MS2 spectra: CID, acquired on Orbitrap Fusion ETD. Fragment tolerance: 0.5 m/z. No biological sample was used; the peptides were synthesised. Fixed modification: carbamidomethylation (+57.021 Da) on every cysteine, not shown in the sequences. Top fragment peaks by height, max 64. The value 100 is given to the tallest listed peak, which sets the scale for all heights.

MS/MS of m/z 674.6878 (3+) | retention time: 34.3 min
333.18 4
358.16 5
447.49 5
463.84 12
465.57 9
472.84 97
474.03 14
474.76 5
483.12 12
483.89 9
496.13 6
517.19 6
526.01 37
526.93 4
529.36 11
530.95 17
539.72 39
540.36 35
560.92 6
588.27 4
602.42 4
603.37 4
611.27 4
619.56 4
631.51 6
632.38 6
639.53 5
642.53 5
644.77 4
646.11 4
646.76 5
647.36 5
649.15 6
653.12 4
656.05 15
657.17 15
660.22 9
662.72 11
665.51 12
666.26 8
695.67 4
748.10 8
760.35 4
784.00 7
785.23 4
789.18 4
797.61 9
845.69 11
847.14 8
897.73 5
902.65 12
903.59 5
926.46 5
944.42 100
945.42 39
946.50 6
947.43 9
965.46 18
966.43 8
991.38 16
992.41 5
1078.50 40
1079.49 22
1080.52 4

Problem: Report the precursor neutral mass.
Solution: The m/z less the proton mass (1.00728), all multiplied by 3, is 2021.042 Da.

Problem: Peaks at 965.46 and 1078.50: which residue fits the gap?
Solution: Observed difference: 113.04. Matching residue: leucine or isoleucine (L/I). Residue mass: 113.08.

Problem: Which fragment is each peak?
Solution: 333.18 (y3) | 463.84 (y9-H2O 2+) | 472.84 (y9 2+) | 483.12 (b9 2+) | 517.19 (y5) | 529.36 (y10 2+) | 530.95 (b10-H2O 2+) | 539.72 (b10 2+) | 588.27 (b11 2+) | 632.38 (y6) | 656.05 (y13-H2O 2+) | 666.26 (a6) | 760.35 (y7) | 797.61 (y15 2+) | 845.69 (b16 2+ or y16-NH3 2+) | 902.65 (y17 2+) | 944.42 (y9) | 945.42 (y9 iso1) | 947.43 (b9-H2O) | 965.46 (b9) | 966.43 (b9 iso1) | 1078.50 (b10) | 1079.49 (b10 iso1)

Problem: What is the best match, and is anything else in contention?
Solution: SMPLHQISAIPSQDAISAR
Assignment confidence: very strong, 99%